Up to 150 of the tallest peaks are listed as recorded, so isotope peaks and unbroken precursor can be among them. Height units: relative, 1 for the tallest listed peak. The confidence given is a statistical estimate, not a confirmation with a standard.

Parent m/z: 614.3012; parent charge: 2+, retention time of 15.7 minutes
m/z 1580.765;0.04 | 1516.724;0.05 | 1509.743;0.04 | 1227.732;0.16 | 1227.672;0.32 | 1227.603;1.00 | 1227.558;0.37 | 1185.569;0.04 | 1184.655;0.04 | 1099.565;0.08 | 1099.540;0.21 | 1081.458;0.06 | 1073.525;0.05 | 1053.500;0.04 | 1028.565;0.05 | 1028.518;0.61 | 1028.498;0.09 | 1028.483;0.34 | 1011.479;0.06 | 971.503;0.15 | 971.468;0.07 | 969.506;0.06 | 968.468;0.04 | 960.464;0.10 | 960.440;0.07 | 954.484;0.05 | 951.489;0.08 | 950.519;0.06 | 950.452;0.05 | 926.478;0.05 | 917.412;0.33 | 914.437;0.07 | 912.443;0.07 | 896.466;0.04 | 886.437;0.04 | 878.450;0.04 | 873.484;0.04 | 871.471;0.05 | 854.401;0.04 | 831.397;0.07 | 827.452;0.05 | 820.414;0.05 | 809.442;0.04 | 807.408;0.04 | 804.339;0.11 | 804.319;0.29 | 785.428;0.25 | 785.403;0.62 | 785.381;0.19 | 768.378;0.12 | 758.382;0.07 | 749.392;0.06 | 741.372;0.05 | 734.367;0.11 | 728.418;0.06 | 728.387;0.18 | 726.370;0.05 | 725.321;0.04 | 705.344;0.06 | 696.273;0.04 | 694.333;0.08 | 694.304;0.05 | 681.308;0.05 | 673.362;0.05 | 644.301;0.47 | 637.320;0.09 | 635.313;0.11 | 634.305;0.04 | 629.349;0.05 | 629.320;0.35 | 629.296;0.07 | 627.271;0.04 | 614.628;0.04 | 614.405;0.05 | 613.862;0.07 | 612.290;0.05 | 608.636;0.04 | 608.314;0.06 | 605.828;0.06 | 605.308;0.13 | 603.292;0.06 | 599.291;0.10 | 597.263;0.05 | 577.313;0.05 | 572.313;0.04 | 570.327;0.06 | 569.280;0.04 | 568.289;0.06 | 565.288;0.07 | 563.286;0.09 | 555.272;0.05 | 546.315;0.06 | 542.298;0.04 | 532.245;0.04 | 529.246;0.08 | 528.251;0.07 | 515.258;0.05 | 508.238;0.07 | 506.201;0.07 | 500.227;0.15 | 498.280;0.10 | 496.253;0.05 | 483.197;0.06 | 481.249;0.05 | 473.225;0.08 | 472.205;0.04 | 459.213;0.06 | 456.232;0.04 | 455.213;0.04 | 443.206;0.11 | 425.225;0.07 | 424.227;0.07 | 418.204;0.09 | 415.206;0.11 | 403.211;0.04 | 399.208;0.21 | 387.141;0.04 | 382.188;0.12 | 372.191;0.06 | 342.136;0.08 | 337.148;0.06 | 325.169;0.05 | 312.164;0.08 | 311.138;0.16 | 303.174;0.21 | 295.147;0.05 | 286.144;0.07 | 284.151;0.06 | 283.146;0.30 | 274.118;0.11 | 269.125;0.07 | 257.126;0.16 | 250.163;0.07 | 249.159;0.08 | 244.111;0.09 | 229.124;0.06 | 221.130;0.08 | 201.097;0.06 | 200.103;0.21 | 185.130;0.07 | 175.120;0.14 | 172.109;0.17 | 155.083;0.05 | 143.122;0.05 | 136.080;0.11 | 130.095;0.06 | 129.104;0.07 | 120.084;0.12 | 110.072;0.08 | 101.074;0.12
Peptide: QAGWGVMVSHR
Match confidence: very likely
Other contenders: none found
PTMs: none
Backbone bonds with an ion: 9 of 10
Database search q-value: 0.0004
Measured neutral mass: 1226.588 Da
Stretches of unproven order: S9-H10
Peak assignments: 110.072 immonium H | 172.109 a2 | 175.120 y1 | 200.103 b2 | 257.126 b3 | 295.147 y2-17 | 382.188 y3-17 | 399.208 y3 | 415.206 a4 | 443.206 b4 | 481.249 y4-17 | 483.197 b5-17 | 498.280 y4 | 500.227 b5 | 599.291 b6 | 605.308 prec-18(2+) | 612.290 y5-17 | 629.320 y5 | 728.387 y6 | 768.378 y7-17 | 785.403 y7 | 971.503 y8 | 1011.479 y9-17 | 1028.518 y9 | 1053.500 b10 | 1099.540 y10 | 1227.603 prec

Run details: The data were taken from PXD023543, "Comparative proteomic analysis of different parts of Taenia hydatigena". organism=Taenia hydatigena. The protease here was trypsin. Mass spectrometer: TripleTOF 5600.